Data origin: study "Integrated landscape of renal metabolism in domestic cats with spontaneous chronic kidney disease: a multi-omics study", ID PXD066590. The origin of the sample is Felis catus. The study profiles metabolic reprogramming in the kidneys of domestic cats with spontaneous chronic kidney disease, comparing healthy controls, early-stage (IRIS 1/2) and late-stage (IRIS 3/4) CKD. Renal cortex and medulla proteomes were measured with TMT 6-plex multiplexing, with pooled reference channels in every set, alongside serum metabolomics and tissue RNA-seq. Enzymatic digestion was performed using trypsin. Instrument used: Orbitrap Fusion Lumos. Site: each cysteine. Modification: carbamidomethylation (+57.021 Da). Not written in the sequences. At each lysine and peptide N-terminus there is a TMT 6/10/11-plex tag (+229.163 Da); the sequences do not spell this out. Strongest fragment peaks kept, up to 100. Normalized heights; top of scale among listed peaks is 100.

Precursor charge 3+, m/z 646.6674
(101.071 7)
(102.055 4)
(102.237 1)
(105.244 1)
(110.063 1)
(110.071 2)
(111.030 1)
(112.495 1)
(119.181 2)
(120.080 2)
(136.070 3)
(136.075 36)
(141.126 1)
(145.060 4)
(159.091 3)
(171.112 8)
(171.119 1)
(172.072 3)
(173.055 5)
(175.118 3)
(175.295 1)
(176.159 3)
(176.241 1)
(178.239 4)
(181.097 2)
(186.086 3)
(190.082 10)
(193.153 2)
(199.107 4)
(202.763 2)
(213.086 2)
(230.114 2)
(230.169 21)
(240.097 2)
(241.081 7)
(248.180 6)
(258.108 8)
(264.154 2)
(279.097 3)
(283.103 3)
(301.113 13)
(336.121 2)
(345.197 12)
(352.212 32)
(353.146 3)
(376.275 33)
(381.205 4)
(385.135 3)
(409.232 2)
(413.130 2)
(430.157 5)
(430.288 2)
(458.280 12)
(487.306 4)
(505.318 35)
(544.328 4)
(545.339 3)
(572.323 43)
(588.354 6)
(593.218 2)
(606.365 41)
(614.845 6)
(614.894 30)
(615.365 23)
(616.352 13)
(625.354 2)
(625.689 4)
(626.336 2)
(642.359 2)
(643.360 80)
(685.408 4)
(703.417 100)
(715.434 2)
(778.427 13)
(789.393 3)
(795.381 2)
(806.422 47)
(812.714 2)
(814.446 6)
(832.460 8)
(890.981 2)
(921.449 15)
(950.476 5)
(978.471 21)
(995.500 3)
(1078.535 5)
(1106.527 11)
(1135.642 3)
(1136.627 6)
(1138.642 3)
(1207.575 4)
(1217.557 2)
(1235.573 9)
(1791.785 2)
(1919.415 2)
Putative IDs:
1) DINAYN(+0.98)GQEPTEK: 99%
Chemical formula: C78[13C]8H134N18[15N]2O30; Calculated monoisotopic mass: 1936.9784 Da; Mass error: +1.0 ppm; Matched intensity: 81%; Cleavages seen: 12 of 12; Organism: Felis catus; Measured neutral mass: 1936.980 Da; Residues whose order the peaks leave open: none
Matched peaks: 703.417 [y4], 643.360 [b4], 806.422 [b5], 572.323 [b3], 606.365 [y3], 136.075 [Y immonium], 505.318 [y2], 376.275 [y1], 352.212 [y4^2], 615.365 [a4], 230.169 [cleaved tag], 978.471 [b7], 921.449 [b6], 778.427 [a5], 301.113 [int N(+0.98)GQ], 345.197 [b1], 458.280 [b2], 1106.527 [b8], 1235.573 [b9], 258.108 [int QE], 171.112 [int PT-CO], 832.460 [y5], 101.071 [Q immonium], 814.446 [y5-H2O], 588.354 [y3-H2O], 950.476 [a7], 1078.535 [a8], 173.055 [int N(+0.98)G], 430.157 [int N(+0.98)GQE], 487.306 [y2-H2O], 102.055 [E immonium], 685.408 [y4-H2O], 1207.575 [a9], 199.107 [int PT], 544.328 [a3], 145.060 [int N(+0.98)G-CO], 279.097 [int YN(+0.98)], 186.086 [int NA], 789.393 [b5-NH3], 430.288 [a2], 240.097 [int QE-H2O], 625.354 [b4-H2O], 181.097 [int PT-H2O], 1217.557 [b9-H2O], 626.336 [b4-NH3], 230.114 [int QE-CO], 336.121 [int YN(+0.98)G]